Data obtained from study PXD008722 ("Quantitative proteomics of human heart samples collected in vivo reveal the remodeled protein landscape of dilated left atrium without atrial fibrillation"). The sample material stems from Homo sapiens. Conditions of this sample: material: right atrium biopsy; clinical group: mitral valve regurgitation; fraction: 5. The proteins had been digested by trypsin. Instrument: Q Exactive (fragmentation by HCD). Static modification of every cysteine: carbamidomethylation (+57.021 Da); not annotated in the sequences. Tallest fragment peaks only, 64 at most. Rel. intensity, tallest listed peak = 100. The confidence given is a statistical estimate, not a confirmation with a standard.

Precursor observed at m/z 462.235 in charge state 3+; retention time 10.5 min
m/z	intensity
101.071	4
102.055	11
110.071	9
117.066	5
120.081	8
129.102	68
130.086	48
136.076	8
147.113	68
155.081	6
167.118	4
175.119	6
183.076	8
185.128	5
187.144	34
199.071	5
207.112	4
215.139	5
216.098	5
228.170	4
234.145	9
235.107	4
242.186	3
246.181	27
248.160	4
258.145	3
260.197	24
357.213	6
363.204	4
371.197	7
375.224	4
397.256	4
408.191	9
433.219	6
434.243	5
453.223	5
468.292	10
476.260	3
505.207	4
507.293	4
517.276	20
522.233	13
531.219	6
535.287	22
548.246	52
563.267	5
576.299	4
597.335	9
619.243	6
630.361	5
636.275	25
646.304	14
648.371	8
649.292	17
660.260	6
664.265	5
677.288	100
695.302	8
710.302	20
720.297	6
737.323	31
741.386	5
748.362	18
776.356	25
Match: KAYATITNNCTK
Estimated confidence: 99%
Molecular formula: C58H97N17O20S
Share of listed intensity explained: 39%
Cleavages seen: 9 of 11
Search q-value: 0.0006
Observed mass: 1383.683 Da
Stretches of unproven order: K1-Y3
Peak identities: 129.102 [y1-H2O], 130.086 [y1-NH3], 136.076 [immonium Y], 147.113 [y1], 248.160 [y2], 363.204 [b3], 408.191 [y3], 434.243 [b4], 505.207 [y4-NH3], 507.293 [a5], 517.276 [b5-H2O], 522.233 [y4], 535.287 [b5], 630.361 [b6-H2O], 636.275 [y5], 648.371 [b6], 720.297 [y6-NH3], 737.323 [y6]